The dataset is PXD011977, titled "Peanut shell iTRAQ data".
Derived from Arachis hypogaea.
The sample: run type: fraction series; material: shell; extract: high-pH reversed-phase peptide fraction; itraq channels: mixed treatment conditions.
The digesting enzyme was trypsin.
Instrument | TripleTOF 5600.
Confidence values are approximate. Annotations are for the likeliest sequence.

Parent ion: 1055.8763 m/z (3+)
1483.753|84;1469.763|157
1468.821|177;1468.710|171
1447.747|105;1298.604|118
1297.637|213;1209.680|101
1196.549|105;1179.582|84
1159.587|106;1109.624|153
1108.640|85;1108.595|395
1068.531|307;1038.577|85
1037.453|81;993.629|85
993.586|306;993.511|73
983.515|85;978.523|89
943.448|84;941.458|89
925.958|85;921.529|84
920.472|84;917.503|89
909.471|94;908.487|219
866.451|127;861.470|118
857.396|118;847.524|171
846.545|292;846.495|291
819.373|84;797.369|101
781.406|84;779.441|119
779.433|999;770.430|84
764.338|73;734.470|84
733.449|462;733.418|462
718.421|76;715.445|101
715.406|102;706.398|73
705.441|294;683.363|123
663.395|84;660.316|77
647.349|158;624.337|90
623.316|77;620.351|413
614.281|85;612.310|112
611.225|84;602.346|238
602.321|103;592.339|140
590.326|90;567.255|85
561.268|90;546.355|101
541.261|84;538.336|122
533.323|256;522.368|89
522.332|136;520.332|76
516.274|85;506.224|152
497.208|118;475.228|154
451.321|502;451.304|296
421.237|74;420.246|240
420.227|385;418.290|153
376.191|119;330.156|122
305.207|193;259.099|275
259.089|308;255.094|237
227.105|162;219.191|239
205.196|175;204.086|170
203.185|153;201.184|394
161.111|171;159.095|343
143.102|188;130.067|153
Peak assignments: 451.321 = y1; 522.368 = y2; 779.441 = y4; 908.487 = y5; 1068.531 = y6; 1196.549 = y7; 1297.637 = y8; 420.246 = b1; 533.323 = b2; 620.351 = b3; 733.449 = b4; 846.545 = b5; 993.586 = b6; 1108.640 = b7; 1209.680 = b8; 941.458 = y13-H2O 2+; 602.346 = b3-H2O; 715.445 = b4-H2O; 376.191 = int(LFD); 159.095 = imm(W)
Sequence: (itraq8)-DLSLLFDTGSDLTWTQC(cam)EPC(cam)AK(itraq8)
How sure: firm, 99%
Mods: an iTRAQ 8-plex tag on the N-terminus, carbamidomethylation on C17, carbamidomethylation on C20 and an iTRAQ 8-plex tag on K22
Monoisotopic mass: 3164.5620 Da
Precursor error: +14.2 ppm
Intensity explained: 27%
Bond coverage: 15 of 21
Source protein: Peptidase A1 domain-containing protein (Ahy_A01g004687, A0A445EWU3)
Location: 156-177
Residues the ladder does not order: G9-W14, P19-C20